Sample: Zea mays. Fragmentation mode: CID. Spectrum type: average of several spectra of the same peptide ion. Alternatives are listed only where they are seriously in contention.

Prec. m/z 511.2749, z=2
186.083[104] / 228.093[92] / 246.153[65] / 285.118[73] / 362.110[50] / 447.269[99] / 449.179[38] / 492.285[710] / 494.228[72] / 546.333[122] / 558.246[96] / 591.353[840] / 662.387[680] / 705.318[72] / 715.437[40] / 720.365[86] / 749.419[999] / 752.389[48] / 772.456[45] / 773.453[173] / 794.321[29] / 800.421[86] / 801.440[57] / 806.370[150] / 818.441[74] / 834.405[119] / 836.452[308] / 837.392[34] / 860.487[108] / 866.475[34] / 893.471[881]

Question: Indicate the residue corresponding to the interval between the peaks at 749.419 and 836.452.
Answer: The match is serine (S): gap 87.033, residue mass 87.032.

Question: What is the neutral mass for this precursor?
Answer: The calculation (m/z − 1.00728) × 2 returns 1020.535 Da.

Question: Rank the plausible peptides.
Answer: GAGSSAVFVAR - 99%

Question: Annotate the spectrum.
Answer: 246.153: y2; 492.285: y4; 591.353: y5; 662.387: y6; 749.419: y7; 836.452: y8; 893.471: y9; 186.083: b3; 818.441: y8-H2O